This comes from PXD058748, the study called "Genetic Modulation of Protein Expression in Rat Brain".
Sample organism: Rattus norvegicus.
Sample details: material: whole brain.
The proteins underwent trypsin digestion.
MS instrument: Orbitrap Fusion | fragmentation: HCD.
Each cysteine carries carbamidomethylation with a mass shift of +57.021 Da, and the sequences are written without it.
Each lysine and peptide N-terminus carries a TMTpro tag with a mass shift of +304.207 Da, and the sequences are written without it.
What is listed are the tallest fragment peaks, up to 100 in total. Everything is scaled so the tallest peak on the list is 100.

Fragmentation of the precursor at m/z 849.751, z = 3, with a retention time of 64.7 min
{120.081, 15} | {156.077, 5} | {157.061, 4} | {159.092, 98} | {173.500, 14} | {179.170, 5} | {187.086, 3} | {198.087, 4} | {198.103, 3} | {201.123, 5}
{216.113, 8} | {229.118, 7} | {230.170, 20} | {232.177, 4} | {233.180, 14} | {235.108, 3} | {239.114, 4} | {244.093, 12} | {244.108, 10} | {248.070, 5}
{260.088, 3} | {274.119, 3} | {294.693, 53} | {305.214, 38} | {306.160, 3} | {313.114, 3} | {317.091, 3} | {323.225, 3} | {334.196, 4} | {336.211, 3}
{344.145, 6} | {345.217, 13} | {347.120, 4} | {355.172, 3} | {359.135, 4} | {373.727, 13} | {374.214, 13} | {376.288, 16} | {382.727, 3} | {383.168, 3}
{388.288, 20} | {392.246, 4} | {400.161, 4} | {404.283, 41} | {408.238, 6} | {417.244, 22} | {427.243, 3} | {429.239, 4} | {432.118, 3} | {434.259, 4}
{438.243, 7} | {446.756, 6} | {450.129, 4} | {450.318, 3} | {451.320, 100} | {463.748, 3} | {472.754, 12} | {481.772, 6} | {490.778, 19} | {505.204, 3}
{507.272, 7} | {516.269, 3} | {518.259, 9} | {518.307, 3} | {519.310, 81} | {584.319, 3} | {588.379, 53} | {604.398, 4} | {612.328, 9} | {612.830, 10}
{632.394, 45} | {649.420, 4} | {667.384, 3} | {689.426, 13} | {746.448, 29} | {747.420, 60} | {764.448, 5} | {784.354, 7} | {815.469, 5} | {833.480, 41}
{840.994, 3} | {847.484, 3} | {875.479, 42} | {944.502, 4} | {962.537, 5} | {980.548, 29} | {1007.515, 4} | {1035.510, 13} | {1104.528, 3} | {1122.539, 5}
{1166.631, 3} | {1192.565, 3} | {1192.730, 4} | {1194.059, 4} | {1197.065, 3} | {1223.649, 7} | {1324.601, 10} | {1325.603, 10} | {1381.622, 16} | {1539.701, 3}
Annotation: 451.320 y1; 588.379 y2; 294.693 y2(2+); 689.426 y3; 345.217 y3(2+); 746.448 y4; 373.727 y4(2+); 833.480 y5; 417.244 y5(2+); 980.548 y6; 490.778 y6(2+); 1166.631 y7; 1223.649 y8; 612.328 y8(2+); 404.283 b1; 519.310 b2; 632.394 b3; 747.420 b4; 875.479 b5; 1035.510 b6; 1122.539 b7; 1324.601 b9; 1381.622 b10; 336.211 y3-H2O(2+); 815.469 y5-H2O; 408.238 y5-H2O(2+); 962.537 y6-H2O; 481.772 y6-H2O(2+); 1104.528 b7-H2O; 376.288 a1; 604.398 a3; 847.484 a5; 1007.515 a6; 201.123 internal-DI-CO; 216.113 internal-GW-CO; 229.118 internal-DI; 235.108 internal-FS; 239.114 internal-TH; 244.093 internal-DQ; 244.108 internal-GW; 248.070 internal-CS; 260.088 internal-SDG; 344.145 internal-DID; 347.120 internal-SSDG; 359.135 internal-DGW; 383.168 internal-SGTH; 450.129 internal-CSSD; 120.081 immonium F; 159.092 immonium W; 305.214 intact tag; 612.830 y8(2+) 13C; 1325.603 b9 13C
Leading candidate: VDIDQCSSDGWFSGTHK (0.99)
Mods: only the fixed ones
Elemental formula: C98[13C]14H169N25[15N]4O36S
Monoisotopic mass: 2546.2357 Da
Intensity explained: 80%
Bonds covered: 15 of 16
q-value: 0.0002
Neutral mass: 2546.231 Da
Order not fixed by the main ion series: S8-D9